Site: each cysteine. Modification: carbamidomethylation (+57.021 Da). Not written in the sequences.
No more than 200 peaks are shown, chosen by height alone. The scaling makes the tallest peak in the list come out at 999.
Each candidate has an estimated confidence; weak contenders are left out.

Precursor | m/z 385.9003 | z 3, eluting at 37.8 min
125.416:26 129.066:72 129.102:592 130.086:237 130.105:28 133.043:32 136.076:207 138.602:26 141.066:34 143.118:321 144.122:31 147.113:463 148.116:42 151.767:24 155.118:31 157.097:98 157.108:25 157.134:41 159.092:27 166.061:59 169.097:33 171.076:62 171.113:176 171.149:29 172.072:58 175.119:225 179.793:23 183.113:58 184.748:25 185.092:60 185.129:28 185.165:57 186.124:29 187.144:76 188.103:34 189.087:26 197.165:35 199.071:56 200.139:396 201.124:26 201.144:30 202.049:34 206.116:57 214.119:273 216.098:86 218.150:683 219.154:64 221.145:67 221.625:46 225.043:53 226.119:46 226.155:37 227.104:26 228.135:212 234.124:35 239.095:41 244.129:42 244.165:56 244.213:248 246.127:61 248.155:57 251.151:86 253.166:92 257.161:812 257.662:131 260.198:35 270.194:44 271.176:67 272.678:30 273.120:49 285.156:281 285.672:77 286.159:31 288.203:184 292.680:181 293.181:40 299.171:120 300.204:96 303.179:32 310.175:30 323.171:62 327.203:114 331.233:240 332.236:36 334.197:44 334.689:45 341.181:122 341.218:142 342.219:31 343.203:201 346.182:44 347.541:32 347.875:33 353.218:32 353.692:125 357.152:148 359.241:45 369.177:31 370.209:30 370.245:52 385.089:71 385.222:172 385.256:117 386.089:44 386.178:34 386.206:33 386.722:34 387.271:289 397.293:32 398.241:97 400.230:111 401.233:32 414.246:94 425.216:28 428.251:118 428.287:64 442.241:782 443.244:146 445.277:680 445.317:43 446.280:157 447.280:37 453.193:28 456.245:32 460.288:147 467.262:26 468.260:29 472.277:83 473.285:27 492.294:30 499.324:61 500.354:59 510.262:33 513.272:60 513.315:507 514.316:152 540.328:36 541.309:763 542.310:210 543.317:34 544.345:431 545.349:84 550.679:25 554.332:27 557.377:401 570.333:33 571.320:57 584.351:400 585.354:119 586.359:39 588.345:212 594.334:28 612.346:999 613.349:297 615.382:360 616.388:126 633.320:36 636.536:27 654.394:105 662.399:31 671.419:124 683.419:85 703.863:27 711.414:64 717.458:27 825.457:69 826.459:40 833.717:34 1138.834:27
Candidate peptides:
1. IRDGVAVNIAK (99%)
Modifications: none; Formula: C50H90N16O15; Precursor mass error: +1.7 ppm; Share of listed intensity explained: 54%
Peak assignments:
129.102 y1-H2O
130.086 y1-NH3
130.105 y1-H2O+i
147.113 y1
148.116 y1+i
200.139 y2-H2O
201.124 y2-NH3
201.144 y2-H2O+i
218.150 y2
219.154 y2+i
221.625 b4^2
228.135 int(GVA)
253.166 b2-NH3
270.194 b2
272.678 y5^2
285.156 int(AVN)
286.159 int(AVN)+i
299.171 int(NIA)
327.203 int(VNI)
331.233 y3
332.236 y3+i
398.241 int(AVNI)
414.246 a4
425.216 b4-NH3
428.251 y4-NH3
442.241 b4
443.244 b4+i
445.277 y4
446.280 y4+i
447.280 y4+2i
513.315 a5
514.316 a5+i
541.309 b5
542.310 b5+i
543.317 b5+2i
544.345 y5
545.349 y5+i
584.351 a6
585.354 a6+i
586.359 a6+2i
594.334 b6-H2O
612.346 b6
613.349 b6+i
615.382 y6
616.388 y6+i
683.419 a7
711.414 b7
825.457 b8
826.459 b8+i

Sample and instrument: The sample comes from Entamoeba histolytica HM-1:IMSS. Experimental condition: strain: HM-1:IMSS; material: trophozoites; genotype: HA-EhRacM overexpression; treatment: DSP crosslinking; medium: BIS medium; extract: anti-HA co-immunoprecipitation eluate. Peptides were generated by digestion with trypsin. Spectra from Orbitrap Fusion Lumos.